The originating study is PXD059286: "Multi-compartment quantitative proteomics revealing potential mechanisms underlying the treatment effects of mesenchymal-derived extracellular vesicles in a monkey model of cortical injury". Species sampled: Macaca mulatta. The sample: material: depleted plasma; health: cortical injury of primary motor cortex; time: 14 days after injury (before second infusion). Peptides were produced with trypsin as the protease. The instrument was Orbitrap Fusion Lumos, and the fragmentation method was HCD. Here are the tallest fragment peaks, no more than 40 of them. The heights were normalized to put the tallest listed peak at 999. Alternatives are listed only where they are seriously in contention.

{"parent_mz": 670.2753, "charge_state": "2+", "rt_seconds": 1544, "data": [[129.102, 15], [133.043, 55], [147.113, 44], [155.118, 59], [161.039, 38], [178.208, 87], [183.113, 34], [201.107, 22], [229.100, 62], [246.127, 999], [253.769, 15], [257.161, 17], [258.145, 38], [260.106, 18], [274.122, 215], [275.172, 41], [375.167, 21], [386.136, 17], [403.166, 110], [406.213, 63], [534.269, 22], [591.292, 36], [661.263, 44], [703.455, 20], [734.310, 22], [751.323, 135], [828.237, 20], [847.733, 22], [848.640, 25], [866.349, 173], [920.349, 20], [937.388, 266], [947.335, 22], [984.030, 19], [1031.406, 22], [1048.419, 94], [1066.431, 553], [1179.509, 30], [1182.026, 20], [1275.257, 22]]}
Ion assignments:
147.113  y1 +K
275.172  y2 +Q
406.213  y3 +M
534.269  y4 +Q
591.292  y5 +G
751.323  y6 +C(cam)
866.349  y7 +D
937.388  y8 +A
1066.431  y9 +E
1179.509  y10 +I
274.122  b2 +C(cam)I
403.166  b3 +E
129.102  y1-H2O
257.161  y2-H2O
258.145  y2-NH3
1048.419  y9-H2O
133.043  a1
246.127  a2
375.167  a3
260.106  int. QM
Interpretation: C(cam)IEADC(cam)GQMQK (prob. 99%)
Mods: carbamidomethylation on C1 and carbamidomethylation on C6; Chemical formula: C51H86N16O20S3; Monoisotopic mass: 1338.5366 Da; Matched intensity: 83%; Bond coverage: 10 of 10; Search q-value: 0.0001; Protein match: Complement C5 (C5, F7GHV1); Protein's organism: Macaca mulatta; Observed mass: 1338.536 Da; Order taken from the database: none